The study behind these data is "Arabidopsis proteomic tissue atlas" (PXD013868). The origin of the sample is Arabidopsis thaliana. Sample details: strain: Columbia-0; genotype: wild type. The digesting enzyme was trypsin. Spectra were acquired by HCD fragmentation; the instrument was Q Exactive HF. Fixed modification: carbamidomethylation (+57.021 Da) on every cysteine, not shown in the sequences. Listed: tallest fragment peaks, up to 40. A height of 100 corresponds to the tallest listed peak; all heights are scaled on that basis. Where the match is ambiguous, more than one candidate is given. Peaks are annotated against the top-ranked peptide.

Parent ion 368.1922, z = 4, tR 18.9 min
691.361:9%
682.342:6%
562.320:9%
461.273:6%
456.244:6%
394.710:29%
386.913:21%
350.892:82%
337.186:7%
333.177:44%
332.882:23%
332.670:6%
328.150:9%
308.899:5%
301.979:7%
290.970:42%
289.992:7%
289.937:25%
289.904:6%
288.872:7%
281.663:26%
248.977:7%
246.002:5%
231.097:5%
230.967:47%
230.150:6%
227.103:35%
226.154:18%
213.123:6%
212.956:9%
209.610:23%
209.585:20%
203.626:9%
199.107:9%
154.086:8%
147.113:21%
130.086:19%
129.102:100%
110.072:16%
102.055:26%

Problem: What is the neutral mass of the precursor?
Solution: Result 1468.740 Da; calc: (m/z − 1.00728) × 4.

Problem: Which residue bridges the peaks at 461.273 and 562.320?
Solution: Observed 101.047, residue mass 101.048, matched to threonine (T).

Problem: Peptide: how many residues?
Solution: Peptide length = 13 residues.

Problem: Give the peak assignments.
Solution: {"y1": 147.113, "y3": 333.177, "y4": 461.273, "y5": 562.320, "y5++": 281.663, "y6": 691.361, "y7++": 394.710, "b2": 226.154, "b6": 682.342, "y1-H2O": 129.102, "y1-NH3": 130.086, "b6-H2O++": 332.670, "int. PET": 328.150, "int. KPET": 456.244, "imm E": 102.055}

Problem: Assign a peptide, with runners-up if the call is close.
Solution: PKPETEPETKGEK, probability 0.99

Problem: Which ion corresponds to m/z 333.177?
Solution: Ion y3 is the peak at m/z 333.177: the last 3 residues (GEK), charge 1+.